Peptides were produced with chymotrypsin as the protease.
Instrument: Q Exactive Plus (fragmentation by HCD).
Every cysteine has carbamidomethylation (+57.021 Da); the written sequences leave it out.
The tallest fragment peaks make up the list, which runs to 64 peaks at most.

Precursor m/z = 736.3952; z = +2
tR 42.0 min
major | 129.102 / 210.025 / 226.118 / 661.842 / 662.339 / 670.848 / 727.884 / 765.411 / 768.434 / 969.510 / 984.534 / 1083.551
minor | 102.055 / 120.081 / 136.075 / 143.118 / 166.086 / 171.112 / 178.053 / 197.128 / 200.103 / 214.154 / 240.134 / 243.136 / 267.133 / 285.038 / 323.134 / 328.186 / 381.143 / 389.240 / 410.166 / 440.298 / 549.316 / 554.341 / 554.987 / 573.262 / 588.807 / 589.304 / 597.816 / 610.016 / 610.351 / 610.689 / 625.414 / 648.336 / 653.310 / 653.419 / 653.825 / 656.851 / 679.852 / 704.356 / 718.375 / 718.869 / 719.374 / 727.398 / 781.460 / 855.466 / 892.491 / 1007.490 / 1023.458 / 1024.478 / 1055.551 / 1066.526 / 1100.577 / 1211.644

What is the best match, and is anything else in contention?
GIIRNVDSNNKEL, probability 99%

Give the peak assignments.
389.240 (y_3), 704.356 (y_6), 171.112 (b_2), 440.298 (b_4), 554.341 (b_5), 768.434 (b_7), 855.466 (b_8), 969.510 (b_9), 1083.551 (b_10), 1211.644 (b_11), 670.848 (b_12²⁺), 243.136 (y_2-H2O), 1066.526 (b_10-NH3), 597.816 (b_11-NH3²⁺), 661.842 (b_12-H2O²⁺), 662.339 (b_12-NH3²⁺), 143.118 (a_2), 1055.551 (a_10), 727.884 (prec-NH3²⁺), 102.055 (immonium E)

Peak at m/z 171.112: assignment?
m/z 171.112 is due to b_2, that is, the first 2 residues (GI), charge 1+.